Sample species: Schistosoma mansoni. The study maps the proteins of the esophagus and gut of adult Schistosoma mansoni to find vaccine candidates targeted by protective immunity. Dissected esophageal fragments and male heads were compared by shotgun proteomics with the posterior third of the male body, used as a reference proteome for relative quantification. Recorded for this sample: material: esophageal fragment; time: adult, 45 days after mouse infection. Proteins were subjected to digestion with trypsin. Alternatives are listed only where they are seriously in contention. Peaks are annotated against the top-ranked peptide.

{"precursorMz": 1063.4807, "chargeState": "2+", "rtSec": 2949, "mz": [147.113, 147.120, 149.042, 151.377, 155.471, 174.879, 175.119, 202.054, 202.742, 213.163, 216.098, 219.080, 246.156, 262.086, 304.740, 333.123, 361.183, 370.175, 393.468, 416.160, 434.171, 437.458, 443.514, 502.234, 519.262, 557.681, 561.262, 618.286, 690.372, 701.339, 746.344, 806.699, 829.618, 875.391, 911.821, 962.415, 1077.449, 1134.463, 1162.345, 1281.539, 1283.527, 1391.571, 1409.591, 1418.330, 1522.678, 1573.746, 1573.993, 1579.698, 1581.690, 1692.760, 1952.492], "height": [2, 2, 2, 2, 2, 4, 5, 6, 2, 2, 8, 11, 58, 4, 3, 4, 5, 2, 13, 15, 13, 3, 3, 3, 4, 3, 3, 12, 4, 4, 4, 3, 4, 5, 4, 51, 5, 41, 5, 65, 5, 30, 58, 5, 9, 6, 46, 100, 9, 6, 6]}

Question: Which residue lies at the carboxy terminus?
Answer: R = arginine.

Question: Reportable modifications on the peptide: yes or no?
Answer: Yes, as follows: oxidation on M2.

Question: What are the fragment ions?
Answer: y1 = 175.119 | internal NT = 216.098 | b2 = 219.080 | y2 = 246.156 | internal M[+15.9949]N = 262.086 | b3 = 333.123 | y3 = 361.183 | b4-CH4SO = 370.175 | b4-H2O = 416.160 | b4 = 434.171 | y5 = 561.262 | y6 = 618.286 | y7 = 746.344 | y8 = 875.391 | y9 = 962.415 | y10 = 1077.449 | y11 = 1134.463 | y12 = 1281.539 | y13-H2O = 1391.571 | y13 = 1409.591 | y14 = 1522.678 | y15 = 1579.698

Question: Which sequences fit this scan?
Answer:
#1 AM[+15.9949]NTLGIQFGDSEQGAEDAR 0.99

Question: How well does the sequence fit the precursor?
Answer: A theoretical m/z of 1063.4764 puts the error at +4.1 ppm.

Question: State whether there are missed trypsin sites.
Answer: No missed cleavages.